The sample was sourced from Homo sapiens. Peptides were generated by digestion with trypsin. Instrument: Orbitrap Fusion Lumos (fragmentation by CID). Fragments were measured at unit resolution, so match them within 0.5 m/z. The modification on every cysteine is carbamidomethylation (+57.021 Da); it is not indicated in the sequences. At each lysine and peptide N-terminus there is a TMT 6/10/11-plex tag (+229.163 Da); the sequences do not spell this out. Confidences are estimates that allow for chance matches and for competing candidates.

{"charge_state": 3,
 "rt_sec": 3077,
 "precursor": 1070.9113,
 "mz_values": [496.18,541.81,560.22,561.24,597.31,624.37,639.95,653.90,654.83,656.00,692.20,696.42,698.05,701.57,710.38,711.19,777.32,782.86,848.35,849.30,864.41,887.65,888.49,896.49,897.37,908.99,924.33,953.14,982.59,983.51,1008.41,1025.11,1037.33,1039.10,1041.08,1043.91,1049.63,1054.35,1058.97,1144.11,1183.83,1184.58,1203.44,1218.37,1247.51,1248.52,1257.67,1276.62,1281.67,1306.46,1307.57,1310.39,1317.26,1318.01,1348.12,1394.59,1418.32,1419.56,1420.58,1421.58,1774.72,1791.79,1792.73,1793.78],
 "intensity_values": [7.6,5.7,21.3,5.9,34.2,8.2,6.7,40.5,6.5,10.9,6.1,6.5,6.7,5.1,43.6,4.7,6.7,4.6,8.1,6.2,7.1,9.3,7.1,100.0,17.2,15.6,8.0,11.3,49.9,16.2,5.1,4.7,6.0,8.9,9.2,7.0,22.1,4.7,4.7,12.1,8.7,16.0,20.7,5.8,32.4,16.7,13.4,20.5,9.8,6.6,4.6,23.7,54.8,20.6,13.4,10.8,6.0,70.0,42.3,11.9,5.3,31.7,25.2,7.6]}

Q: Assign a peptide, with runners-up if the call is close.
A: HEPVGVCGQIIPWNFPLLM(+15.99)QAW(+15.99)K
ID confidence: 90%

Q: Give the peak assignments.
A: 496.18 is b2; 560.22 is y2-H2O; 597.31 is b9²⁺; 624.37 is y8²⁺; 653.90 is b10²⁺; 692.20 is b4; 698.05 is y9²⁺; 710.38 is b11²⁺; 777.32 is y4; 848.35 is b6; 896.49 is y12²⁺; 908.99 is b14²⁺; 924.33 is y5; 953.14 is y13²⁺; 982.59 is b15²⁺; 1008.41 is b7; 1037.33 is y6; 1144.11 is b18²⁺; 1247.51 is y8; 1248.52 is y8 iso1; 1281.67 is b20²⁺; 1306.46 is b10; 1307.57 is b10 iso1; 1317.26 is b21²⁺; 1394.59 is y9; 1418.32 is b22²⁺; 1419.56 is b11; 1420.58 is b11 iso1; 1774.72 is y12-NH3; 1791.79 is y12; 1792.73 is y12 iso1

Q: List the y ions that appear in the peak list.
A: y4, y5, y6, y8, y9, y12 and y13.